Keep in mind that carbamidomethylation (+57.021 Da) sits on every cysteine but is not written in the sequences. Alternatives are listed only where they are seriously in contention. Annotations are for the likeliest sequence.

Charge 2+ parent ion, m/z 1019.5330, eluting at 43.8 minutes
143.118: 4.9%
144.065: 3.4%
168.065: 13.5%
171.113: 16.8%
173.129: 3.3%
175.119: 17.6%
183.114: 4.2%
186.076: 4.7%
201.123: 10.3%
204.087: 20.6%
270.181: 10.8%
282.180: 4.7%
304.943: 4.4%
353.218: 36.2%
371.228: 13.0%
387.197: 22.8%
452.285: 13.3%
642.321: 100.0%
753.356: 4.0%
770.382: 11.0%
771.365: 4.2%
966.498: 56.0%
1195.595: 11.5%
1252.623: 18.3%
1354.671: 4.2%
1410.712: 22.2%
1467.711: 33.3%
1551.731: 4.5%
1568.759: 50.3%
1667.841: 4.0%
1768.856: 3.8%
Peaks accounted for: y6 642.321 | y9 966.498 | y16 1568.759 | b4-H2O 353.218 | y15 1467.711 | y3 387.197 | y12 1252.623 | y1 175.119 | b2 171.113 | b5-H2O 452.285 | b4 371.228 | y11 1195.595 | y7 770.382 | b3 270.181 | internal VT 201.123 | a2 143.118 | y16-NH3 1551.731 | internal VT-H2O 183.114 | y17 1667.841 | y7-NH3 753.356 | y18 1768.856 | internal VT-CO 173.129
Proposed peptides:
1) AVVTVTGGTGTQPVQPGTPDR (confidence 99%)
Modified residues: none
Theoretical neutral mass: 2037.0491 Da
Matched intensity: 85%
Backbone bonds with an ion: 12 of 20
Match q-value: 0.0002
Species: Dreissena polymorpha
Measured neutral mass: 2037.051 Da
Residues whose order the peaks leave open: A1-V2, G7-T9, T11-Q12, P13-V14, P16-T18, P19-D20

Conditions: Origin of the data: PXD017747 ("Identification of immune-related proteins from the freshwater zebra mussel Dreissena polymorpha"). Sample: Dreissena polymorpha. Proteins were proteolysed with trypsin. Acquisition was done on Q Exactive HF.